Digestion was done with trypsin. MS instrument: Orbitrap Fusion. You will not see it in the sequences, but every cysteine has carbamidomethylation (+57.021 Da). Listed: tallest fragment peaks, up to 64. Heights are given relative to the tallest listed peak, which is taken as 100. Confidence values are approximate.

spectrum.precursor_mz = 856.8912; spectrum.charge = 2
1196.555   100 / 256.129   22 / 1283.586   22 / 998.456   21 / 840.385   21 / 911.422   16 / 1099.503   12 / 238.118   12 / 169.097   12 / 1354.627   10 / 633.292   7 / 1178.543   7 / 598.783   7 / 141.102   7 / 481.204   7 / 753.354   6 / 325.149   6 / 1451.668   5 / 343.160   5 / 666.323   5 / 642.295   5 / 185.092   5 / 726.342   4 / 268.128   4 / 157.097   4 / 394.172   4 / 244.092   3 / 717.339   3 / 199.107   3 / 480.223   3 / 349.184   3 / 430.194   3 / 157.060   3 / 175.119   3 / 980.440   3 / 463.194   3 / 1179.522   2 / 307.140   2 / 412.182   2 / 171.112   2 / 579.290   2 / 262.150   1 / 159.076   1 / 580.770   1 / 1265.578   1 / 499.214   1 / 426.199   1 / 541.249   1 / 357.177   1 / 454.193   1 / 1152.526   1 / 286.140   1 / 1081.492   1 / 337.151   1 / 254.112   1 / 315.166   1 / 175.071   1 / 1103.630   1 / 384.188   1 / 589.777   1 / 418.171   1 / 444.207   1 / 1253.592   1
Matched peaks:
y(1) +R 175.119
y(2) +S 262.150
y(3) +S 349.184
y(4) +M 480.223
y(5) +V 579.290
y(6) +S 666.323
y(7) +S 753.354
y(8) +S 840.385
y(9) +A 911.422
y(10) +S 998.456
y(11) +T 1099.503
y(12) +P 1196.555
y(12)++ 598.783
y(13) +S 1283.586
y(13)++ 642.295
y(14) +A 1354.627
y(15) +P 1451.668
y(15)++ 726.342
b(2) +SS 175.071
b(5) +SPA 430.194
y(4)-NH3 463.194
y(10)-H2O 980.440
y(11)-H2O 1081.492
y(11)-H2O++ 541.249
y(12)-H2O 1178.543
y(12)-NH3 1179.522
y(12)-H2O++ 589.777
y(13)-H2O 1265.578
y(13)-H2O++ 633.292
y(15)-H2O++ 717.339
b(2)-H2O 157.060
b(3)-H2O 244.092
b(5)-H2O 412.182
b(6)-H2O 499.214
internal PA-CO 141.102
internal SP-CO 157.097
internal AS 159.076
internal PA 169.097
internal PT-CO 171.112
internal SP 185.092
internal PT 199.107
internal SPA-H2O 238.118
internal SPA 256.129
internal SPT-H2O 268.128
internal SPT 286.140
internal SSPA 343.160
internal ASPT 357.177
internal PTSAS 444.207
Top hit: SSSPASPTSASSSVMSSR (prob. 0.99)
Mods: none
Calculated monoisotopic mass: 1711.7683 Da
Mass error: -0.3 ppm
Cleavages seen: 16 of 17